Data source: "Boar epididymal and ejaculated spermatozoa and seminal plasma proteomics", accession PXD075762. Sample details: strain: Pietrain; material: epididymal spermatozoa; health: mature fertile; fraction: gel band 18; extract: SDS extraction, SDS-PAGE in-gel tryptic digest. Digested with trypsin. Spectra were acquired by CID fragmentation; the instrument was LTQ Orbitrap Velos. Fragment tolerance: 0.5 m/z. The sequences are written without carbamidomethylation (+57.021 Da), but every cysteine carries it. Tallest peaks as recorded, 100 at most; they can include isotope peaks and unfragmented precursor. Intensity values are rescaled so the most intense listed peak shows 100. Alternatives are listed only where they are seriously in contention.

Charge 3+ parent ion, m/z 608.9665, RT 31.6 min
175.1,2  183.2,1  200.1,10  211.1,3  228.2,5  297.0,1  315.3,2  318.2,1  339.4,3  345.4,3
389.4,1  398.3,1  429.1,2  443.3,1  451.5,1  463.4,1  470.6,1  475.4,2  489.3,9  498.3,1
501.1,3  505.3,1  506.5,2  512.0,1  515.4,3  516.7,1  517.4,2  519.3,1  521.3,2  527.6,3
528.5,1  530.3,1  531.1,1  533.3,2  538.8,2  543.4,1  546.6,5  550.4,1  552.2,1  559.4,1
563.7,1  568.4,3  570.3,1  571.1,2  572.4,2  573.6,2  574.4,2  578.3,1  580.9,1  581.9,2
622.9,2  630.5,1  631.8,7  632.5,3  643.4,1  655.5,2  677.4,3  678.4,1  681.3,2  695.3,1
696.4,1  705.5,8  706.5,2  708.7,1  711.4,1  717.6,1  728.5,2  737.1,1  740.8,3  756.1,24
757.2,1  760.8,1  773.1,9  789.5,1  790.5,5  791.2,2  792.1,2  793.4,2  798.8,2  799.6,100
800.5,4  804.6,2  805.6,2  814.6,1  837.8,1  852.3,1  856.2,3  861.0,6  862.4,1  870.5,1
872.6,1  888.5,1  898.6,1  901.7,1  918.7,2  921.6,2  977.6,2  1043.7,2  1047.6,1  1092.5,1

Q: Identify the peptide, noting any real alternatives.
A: {"NLSTFAVDGKDCKVDR": "very high, 99%"}

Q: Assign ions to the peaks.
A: 677.4 y5, 339.4 y5++, 977.6 y8, 489.3 y8++, 631.8 y11++, 756.1 y13++, 799.6 y14++, 856.2 y15++, 571.1 y15+++, 228.2 b2, 790.5 y14-H2O++, 211.1 b2-NH3, 200.1 a2, 705.5 y12++ or a7, 678.4 y5 13C